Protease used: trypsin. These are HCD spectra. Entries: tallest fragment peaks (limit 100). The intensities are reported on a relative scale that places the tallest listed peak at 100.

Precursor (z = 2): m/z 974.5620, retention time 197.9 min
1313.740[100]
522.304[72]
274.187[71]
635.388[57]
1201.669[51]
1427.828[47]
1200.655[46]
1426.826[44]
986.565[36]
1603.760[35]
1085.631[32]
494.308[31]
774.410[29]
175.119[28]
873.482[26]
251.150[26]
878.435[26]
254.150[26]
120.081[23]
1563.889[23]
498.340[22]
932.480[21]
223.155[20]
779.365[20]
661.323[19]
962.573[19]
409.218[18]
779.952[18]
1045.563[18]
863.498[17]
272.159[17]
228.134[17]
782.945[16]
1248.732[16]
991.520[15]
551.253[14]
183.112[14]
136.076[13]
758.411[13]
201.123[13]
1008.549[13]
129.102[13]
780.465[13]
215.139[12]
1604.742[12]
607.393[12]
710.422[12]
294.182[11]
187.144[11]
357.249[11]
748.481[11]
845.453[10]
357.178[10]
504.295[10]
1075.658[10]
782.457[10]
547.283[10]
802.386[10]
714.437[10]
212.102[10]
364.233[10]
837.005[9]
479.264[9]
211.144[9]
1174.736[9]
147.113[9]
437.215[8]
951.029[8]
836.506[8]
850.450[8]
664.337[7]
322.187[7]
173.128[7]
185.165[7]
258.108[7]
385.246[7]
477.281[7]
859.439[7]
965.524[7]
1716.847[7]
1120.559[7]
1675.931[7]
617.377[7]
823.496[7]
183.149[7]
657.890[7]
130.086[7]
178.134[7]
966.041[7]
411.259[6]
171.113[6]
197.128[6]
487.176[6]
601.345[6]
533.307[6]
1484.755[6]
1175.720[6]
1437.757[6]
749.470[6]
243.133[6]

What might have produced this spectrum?
ISAIHILDVLVLNGTDVR (99%)

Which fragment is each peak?
* 173.128 = a2+
* 175.119 = y1+
* 183.112 = b2-H2O+
* 201.123 = b2+
* 223.155 = int IH-CO
* 228.134 = int LN
* 251.150 = int IH
* 254.150 = b3-H2O+
* 272.159 = b3+
* 274.187 = y2+
* 322.187 = int AIH
* 357.249 = a4+
* 364.233 = int IHI
* 385.246 = b4+
* 409.218 = int SAIH
* 479.264 = int HILD
* 494.308 = a5+
* 504.295 = b5-H2O+
* 522.304 = b5+
* 547.283 = y5+
* 607.393 = a6+
* 617.377 = b6-H2O+
* 635.388 = b6+
* 661.323 = y6+
* 748.481 = b7+
* 774.410 = y7+
* 780.465 = b15++
* 782.457 = y14++
* 863.498 = b8+
* 873.482 = y8+
* 962.573 = b9+
* 966.041 = precursor-NH3++
* 986.565 = y9+
* 1075.658 = b10+
* 1085.631 = y10+
* 1174.736 = b11+
* 1200.655 = y11+
* 1201.669 = y11+ iso1
* 1313.740 = y12+
* 1426.826 = y13+
* 1427.828 = y13+ iso1
* 1563.889 = y14+

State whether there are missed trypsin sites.
No site was missed.

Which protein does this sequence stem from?
Cap-specific mRNA (nucleoside-2'-O-)-methyltransferase 1 (CMTR1, Q8N1G2), residues 655 to 672.

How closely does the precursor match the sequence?
Taking 974.5649 as the calculated m/z, the error equals -3.0 ppm.

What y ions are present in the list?
y1, y2, y5, y6, y7, y8, y9, y10, y11, y12, y13 and y14.